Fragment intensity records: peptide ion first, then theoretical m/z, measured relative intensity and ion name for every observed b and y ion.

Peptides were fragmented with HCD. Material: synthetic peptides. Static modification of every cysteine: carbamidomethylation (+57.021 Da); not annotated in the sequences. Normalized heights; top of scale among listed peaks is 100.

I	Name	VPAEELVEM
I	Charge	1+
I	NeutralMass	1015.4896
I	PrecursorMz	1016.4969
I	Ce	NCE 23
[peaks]
197.128:1 "b2+"
397.208:4 "b4+"
526.251:16 "b5+"
620.296:3 "y5+"
639.335:74 "b6+"
738.403:100 "b7+"
749.339:2 "y6+"
867.446:62 "b8+"
917.428:7 "y8+"

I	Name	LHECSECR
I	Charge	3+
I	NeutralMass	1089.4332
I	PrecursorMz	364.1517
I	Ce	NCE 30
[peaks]
175.119:35 "y1+"
251.150:66 "b2+"
335.150:100 "y2+"
380.193:38 "b3+"
464.192:36 "y3+"
540.224:6 "b4+"
551.224:17 "y4+"

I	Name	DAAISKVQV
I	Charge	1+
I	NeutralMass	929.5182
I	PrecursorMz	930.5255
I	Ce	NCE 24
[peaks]
258.108:12 "b3+"
371.193:21 "b4+"
458.225:19 "b5+"
473.308:12 "y4+"
560.340:24 "y5+"
586.320:17 "b6+"
673.424:6 "y6+"
685.388:100 "b7+"
744.461:4 "y7+"
813.446:46 "b8+"
815.499:8 "y8+"

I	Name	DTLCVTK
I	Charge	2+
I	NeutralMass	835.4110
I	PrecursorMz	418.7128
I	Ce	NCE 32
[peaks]
147.113:26 "y1+"
217.082:32 "b2+"
248.160:63 "y2+"
254.133:1 "y4++"
310.675:6 "y5++"
347.229:32 "y3+"
361.199:1 "y6++"
507.260:99 "y4+"
620.344:100 "y5+"
721.391:5 "y6+"

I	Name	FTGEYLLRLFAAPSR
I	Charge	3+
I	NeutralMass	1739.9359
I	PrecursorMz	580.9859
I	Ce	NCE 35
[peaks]
175.119:7 "y1+"
249.123:10 "b2+"
359.204:5 "y3+"
430.241:2 "y4+"
459.269:2 "y8++"
501.278:6 "y5+"
515.811:7 "y9++"
572.353:9 "y10++"
648.346:5 "y6+"
653.885:22 "y11++"
718.406:7 "y12++"
746.917:100 "y13++"
761.430:4 "y7+"
797.441:44 "y14++"

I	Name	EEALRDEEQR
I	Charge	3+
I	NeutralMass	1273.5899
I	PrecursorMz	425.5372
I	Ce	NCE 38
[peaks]
175.119:99 "y1+"
303.178:95 "y2+"
416.699:47 "y6++"
432.220:25 "y3+"
473.241:67 "y7++"
508.760:100 "y8++"
561.263:31 "y4+"
573.281:27 "y9++"
676.290:24 "y5+"
714.342:21 "b6+"

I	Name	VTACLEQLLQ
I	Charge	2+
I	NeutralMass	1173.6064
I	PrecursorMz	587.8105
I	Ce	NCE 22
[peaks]
147.076:100 "y1+"
260.160:26 "y2+"
373.245:4 "y3+"
432.191:4 "b4+"
501.303:11 "y4+"
630.346:7 "y5+"
674.318:6 "b6+"
743.430:3 "y6+"
802.376:13 "b7+"
915.460:37 "b8+"
1028.544:36 "b9+"